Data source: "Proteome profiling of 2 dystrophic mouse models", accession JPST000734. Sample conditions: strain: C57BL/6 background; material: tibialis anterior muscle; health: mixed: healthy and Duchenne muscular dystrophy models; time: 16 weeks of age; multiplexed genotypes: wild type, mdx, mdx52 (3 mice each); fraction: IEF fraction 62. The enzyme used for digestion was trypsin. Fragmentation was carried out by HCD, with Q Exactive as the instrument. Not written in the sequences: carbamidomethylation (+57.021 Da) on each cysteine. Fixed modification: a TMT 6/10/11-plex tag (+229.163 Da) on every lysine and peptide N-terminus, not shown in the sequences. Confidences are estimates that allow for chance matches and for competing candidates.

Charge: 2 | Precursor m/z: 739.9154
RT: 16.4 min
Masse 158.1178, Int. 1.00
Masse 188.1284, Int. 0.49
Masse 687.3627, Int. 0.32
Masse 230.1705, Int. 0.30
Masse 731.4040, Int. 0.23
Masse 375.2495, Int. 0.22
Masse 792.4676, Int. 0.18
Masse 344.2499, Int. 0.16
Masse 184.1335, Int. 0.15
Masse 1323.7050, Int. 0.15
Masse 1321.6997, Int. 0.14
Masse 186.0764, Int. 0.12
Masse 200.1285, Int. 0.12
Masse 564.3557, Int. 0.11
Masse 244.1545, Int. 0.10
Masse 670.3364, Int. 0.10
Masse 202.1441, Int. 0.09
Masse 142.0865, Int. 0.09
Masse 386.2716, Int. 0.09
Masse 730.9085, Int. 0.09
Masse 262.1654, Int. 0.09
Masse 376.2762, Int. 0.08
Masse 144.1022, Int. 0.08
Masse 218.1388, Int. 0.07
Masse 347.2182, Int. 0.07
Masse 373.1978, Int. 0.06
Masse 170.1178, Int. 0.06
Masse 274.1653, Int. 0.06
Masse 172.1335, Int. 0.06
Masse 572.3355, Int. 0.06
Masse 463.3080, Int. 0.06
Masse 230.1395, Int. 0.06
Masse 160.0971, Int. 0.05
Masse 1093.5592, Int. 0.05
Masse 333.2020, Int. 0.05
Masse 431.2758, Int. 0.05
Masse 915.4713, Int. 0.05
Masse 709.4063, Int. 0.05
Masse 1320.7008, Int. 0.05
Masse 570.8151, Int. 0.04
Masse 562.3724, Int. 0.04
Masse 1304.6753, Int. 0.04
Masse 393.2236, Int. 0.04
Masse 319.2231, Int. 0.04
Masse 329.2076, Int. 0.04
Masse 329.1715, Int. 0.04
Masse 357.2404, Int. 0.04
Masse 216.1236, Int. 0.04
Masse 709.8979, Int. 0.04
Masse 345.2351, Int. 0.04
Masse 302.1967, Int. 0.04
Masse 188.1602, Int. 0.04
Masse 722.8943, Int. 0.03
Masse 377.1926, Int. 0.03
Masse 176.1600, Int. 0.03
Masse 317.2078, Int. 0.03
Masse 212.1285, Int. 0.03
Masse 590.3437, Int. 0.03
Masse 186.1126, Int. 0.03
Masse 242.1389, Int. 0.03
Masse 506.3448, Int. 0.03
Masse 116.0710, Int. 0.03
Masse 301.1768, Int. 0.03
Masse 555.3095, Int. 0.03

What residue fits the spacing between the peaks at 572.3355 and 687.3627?
Observed 115.0272, residue mass 115.0269, matched to aspartate (D).

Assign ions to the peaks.
b4 at 687.36, tag ion at 230.17, precursor-NH3^2 at 731.40, y5 at 792.47, y3 at 564.36, b4-NH3 at 670.34, b1 at 386.27, precursor-H2O^2 at 730.91, y1 at 376.28, b3 at 572.34, y2 at 463.31, y8 at 1093.56, b6 at 915.47, b3-NH3 at 555.31

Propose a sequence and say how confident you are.
#1 RGEDVETSK | very high

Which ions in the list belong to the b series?
b1, b3, b4 and b6.

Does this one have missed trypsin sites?
1 left uncut: after R1.